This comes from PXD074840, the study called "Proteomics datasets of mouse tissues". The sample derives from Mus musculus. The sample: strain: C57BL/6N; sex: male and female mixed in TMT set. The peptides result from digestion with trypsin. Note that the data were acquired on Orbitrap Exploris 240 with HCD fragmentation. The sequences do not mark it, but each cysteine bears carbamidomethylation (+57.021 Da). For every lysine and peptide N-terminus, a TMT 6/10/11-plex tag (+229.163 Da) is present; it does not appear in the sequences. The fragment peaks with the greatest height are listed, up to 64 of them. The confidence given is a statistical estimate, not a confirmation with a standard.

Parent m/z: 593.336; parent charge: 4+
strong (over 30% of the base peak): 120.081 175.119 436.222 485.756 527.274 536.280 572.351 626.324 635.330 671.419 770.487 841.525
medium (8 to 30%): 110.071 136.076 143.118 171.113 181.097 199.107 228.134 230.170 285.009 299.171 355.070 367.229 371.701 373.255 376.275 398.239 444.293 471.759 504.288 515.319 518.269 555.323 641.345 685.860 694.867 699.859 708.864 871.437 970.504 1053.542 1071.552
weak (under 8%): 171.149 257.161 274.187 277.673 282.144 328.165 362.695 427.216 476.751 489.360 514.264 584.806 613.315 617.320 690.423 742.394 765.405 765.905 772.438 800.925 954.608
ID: HHHTEVTPTFIAVVQAVVR (prob. 99%)
Molecular formula: C105[13C]4H173N30[15N]O28
Calculated monoisotopic mass: 2369.3171 Da
Intensity explained: 85%
Backbone bonds with an ion: 18 of 18
Protein's organism: Mus musculus
Order not fixed by the main ion series: none
Peak assignments: 110.071 immonium H | 120.081 immonium F | 143.118 int(AV-CO) | 171.113 int(AV) | 175.119 y1 | 181.097 int(TP-H2O) | 199.107 int(TP) | 228.134 int(VQ) | 230.170 tag ion | 257.161 y2-NH3 | 274.187 y2 | 299.171 int(VQA) | 362.695 b4-H2O^2 | 367.229 b1 | 371.701 b4^2 | 373.255 y3 | 398.239 int(AVVQ) | 427.216 b5-H2O^2 | 436.222 b5^2 | 444.293 y4 | 476.751 b6-H2O^2 | 485.756 b6^2 | 504.288 b2 | 527.274 b7-H2O^2 | 536.280 b7^2 | 555.323 y5-NH3 | 572.351 y5 | 584.806 b8^2 | 626.324 b9-H2O^2 | 635.330 b9^2 | 641.345 b3 | 671.419 y6 | 699.859 b10-H2O^2 | 708.864 b10^2 | 742.394 b4 | 765.405 b11^2 | 765.905 b11^2 M+1 | 770.487 y7 | 800.925 b12^2 | 841.525 y8 | 871.437 b5 | 954.608 y9 | 970.504 b6 | 1053.542 b7-H2O | 1071.552 b7